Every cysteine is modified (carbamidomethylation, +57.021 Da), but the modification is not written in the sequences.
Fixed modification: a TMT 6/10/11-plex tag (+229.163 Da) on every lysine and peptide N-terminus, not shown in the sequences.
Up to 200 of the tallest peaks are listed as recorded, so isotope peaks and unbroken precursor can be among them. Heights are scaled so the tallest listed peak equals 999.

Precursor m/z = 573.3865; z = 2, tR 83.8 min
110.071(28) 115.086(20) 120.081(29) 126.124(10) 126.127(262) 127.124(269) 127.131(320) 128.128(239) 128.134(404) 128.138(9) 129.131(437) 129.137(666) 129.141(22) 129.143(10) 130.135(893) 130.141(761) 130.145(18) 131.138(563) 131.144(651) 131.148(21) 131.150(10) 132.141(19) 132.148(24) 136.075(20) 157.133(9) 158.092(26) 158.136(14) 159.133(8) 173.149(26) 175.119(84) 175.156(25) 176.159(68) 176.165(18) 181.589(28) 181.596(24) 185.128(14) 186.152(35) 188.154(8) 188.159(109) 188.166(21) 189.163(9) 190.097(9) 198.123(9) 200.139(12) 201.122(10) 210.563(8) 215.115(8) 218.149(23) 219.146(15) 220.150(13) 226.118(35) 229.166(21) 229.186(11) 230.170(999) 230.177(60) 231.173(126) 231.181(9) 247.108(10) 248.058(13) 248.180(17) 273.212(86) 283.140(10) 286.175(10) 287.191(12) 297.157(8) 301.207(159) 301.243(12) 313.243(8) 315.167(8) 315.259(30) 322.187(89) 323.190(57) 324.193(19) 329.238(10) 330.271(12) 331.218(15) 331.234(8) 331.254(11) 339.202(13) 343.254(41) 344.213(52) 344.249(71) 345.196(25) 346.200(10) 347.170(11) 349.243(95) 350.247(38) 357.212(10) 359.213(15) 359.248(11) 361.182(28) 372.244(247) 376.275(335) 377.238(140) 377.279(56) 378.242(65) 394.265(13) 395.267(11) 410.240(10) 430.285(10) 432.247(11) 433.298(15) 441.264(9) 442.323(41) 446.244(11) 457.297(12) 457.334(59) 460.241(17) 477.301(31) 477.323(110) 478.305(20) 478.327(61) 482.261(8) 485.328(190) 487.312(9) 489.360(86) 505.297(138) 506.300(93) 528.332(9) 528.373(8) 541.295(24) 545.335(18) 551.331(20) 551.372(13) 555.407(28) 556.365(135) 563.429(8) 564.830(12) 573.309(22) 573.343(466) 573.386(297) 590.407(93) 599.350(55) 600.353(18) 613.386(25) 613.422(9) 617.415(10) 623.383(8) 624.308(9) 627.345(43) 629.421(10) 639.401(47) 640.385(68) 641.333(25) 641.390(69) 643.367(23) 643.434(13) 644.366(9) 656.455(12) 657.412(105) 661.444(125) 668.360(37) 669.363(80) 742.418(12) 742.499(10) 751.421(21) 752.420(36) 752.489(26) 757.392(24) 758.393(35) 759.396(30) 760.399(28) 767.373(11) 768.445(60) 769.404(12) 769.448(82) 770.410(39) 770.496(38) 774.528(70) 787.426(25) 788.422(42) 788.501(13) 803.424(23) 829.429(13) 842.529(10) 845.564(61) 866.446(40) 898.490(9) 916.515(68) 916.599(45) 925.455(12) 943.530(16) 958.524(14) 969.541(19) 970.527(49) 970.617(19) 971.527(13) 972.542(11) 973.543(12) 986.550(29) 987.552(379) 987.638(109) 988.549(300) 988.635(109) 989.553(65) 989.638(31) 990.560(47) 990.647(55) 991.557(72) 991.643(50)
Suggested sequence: AALATIK [60%]; AALTAIK [15%]
The peaks leave doubt about the order of one residue pair.
Neutral mass: 1144.758 Da
Labelled peaks under the best match: reporter = 126.124, reporter = 126.127, reporter = 127.124, reporter = 127.131, reporter = 128.128, reporter = 128.134, reporter = 128.138, reporter = 129.131, reporter = 129.137, reporter = 129.141, reporter = 129.143, reporter = 130.135, reporter = 130.141, reporter = 130.145, reporter = 131.138, reporter = 131.144, reporter = 131.148, reporter = 131.150, whole tag = 230.170, whole tag isotope = 231.173, a1 = 273.212, int(LAT) = 286.175, b1 = 301.207, a2 = 344.249, int(ALAT) = 357.212, y1-NH3 = 359.248, b2 = 372.244, y1 = 376.275, y1 isotope = 377.279, a3 = 457.334, b3 = 485.328, y2 = 489.360, a4 = 528.373, b4 = 556.365, precursor^2 = 573.386, y3 = 590.407, a5 = 629.421, b5-H2O = 639.401, y4-H2O = 643.434, b5 = 657.412, y4 = 661.444, a6 = 742.499, b6-H2O = 752.489, b6 = 770.496, y5 = 774.528, y6 = 845.564

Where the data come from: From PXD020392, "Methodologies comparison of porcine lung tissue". Biological source: Sus scrofa domesticus. Conditions of this sample: material: lung tissue; tmt mix: control and hydrogen sulfide inhalation lung samples; fraction: fraction 4. Protein cleavage by trypsin. Spectra were recorded on Orbitrap Fusion Lumos using HCD fragmentation.